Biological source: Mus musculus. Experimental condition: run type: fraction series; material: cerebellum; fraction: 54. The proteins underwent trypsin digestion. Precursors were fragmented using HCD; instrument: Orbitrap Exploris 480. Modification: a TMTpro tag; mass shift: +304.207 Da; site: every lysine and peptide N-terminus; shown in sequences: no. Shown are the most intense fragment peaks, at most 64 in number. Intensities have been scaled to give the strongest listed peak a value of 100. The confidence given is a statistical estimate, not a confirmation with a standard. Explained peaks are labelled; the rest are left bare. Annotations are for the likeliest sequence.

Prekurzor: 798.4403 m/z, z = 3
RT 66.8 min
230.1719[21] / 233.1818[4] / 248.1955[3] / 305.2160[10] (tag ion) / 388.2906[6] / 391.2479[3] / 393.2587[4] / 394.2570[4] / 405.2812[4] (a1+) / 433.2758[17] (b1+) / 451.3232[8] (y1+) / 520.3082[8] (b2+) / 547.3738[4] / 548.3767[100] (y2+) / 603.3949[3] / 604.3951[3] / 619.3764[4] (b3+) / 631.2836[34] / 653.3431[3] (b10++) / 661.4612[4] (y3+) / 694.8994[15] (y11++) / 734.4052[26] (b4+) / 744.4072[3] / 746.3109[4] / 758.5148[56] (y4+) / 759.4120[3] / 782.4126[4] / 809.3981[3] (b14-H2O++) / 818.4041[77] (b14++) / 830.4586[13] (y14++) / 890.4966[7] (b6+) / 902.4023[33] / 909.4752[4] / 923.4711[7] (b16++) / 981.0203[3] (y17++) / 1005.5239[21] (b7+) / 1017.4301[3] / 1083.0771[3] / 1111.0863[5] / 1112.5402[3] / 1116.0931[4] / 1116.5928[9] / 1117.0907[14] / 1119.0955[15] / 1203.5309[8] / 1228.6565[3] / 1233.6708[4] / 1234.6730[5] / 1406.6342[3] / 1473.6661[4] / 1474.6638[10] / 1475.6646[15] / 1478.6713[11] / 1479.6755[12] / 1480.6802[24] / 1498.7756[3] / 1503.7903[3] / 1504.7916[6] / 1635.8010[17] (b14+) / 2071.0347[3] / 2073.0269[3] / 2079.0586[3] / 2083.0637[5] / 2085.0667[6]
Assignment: QSVDGVDSGRGTGDPLPK
ID confidence: 99%
Mods: only the fixed ones
Elemental formula: C89[13C]14H171N25[15N]4O35
Calculated monoisotopic mass: 2392.2843 Da
Precursor mass error: +6.1 ppm
Matched intensity: 55%
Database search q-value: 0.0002
Protein match: Elongin-A (Eloa, Q8CB77)
Position in protein: 338-355
Species: Mus musculus